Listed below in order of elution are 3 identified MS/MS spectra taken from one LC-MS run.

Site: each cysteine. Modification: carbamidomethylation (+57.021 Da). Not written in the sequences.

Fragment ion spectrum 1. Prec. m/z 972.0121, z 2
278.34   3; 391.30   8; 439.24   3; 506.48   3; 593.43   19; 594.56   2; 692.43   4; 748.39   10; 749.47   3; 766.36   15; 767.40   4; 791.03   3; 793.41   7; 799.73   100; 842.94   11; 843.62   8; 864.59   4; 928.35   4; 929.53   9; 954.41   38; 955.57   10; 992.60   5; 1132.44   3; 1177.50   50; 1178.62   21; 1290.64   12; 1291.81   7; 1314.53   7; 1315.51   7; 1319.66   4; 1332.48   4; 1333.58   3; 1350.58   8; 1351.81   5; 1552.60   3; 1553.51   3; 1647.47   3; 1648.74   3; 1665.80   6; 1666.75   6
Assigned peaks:
ion	m/z
y2 +PR[Label:13C(6)]	278.34
y3 +I	391.30
y4 +D	506.48
y5 +S	593.43
y6 +V	692.43
y7 +T	793.41
y8 +A	864.59
y9 +Q	992.60
y11 +GQ	1177.50
y12 +I	1290.64
y15^2+ +PPL	799.73
y16^2+ +S	842.94
b7	766.36
b13	1350.58
b15 +SD	1552.60
b16 +I	1665.80
b7-18	748.39
b11-18	1132.44
b13-18	1332.48
b16-17	1648.74
y5 13C	594.56
b7-18 13C	749.47
b7 13C	767.40
y11 13C	1178.62
y12 13C	1291.81
b15 13C	1553.51
Top candidate: EESPPLIGQQATVSDIPR[Label:13C(6)] (prob. 99%)
Calculated monoisotopic mass: 1942.0103 Da
Neutral mass: 1942.010 Da
Order not fixed by the main ion series: P4-L6, G8-Q9, P17-R18

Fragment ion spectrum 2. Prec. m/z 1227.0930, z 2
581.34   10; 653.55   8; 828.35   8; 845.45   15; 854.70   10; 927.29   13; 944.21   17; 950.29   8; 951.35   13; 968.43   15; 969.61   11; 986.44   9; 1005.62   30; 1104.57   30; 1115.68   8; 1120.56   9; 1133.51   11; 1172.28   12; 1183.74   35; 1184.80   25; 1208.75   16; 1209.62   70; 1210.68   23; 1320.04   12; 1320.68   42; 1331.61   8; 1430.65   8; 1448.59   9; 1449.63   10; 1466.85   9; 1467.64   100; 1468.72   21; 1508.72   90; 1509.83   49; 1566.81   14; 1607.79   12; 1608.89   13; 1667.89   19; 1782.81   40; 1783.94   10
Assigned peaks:
ion	m/z
y5	581.34
y7 +TY	845.45
y8 +C	1005.62
y9 +V	1104.57
y11 +SE	1320.68
y12 +F	1467.64
y13 +V	1566.81
y14 +T	1667.89
y15 +D	1782.81
y20^2+	1120.56
b10	986.44
b11 +F	1133.51
b14 +SEV	1448.59
b15 +C	1608.89
y7-17	828.35
y12-18	1449.63
b10-18	968.43
b11-18	1115.68
b13-18	1331.61
b14-18	1430.65
b10-18 13C	969.61
y12 13C	1468.72
y15 13C	1783.94
Top candidate: VNAEGTVDTVFSEVCTYLDSLK[Label:13C(6)] (prob. 90%)
Calculated monoisotopic mass: 2452.1775 Da
Neutral mass: 2452.171 Da
Order not fixed by the main ion series: V1-N2, A3-V7, S12-E13, T16-Y17, L18-K22

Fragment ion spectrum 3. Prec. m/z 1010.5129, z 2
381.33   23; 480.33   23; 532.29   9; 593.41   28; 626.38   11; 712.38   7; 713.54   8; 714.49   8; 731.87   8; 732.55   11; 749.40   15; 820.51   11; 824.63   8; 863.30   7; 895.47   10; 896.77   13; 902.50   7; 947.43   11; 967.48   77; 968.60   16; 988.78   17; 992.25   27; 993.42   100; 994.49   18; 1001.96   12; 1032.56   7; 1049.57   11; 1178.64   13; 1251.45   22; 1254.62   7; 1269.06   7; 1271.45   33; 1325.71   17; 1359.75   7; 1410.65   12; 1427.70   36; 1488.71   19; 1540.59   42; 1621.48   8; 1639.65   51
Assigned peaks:
ion	m/z
y3 +NNK[Label:13C(6)]	381.33
y4 +V	480.33
y5 +I	593.41
y7 +GV	749.40
y8 +A	820.51
y10 +DN	1049.57
y11 +E	1178.64
y12 +F	1325.71
y13 +Y	1488.71
b5	532.29
b11	1271.45
b13 +GV	1427.70
b14 +I	1540.59
b15 +V	1639.65
y7-17	732.55
y10-17	1032.56
b11-17	1254.62
b13-17	1410.65
Top candidate: DGVFLYFEDNAGVIVNNK[Label:13C(6)] (prob. 99%)
Calculated monoisotopic mass: 2019.0045 Da
Neutral mass: 2019.011 Da
Order not fixed by the main ion series: D1-L5, D9-N10, G12-V13, N16-K18

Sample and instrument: The sample is from Mus musculus. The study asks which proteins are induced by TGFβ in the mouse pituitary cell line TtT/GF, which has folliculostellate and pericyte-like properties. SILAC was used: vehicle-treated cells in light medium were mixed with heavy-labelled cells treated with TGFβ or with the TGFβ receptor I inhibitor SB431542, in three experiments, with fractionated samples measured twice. The sample: strain: TtT/GF; material: cultured cells; silac mix: vehicle (light) and SB431542 TGFβ receptor I inhibitor (heavy); fraction: fraction 1. Cleavage enzyme: trypsin. Acquisition instrument: LTQ Orbitrap. Fragment m/z values are accurate only to about 0.5.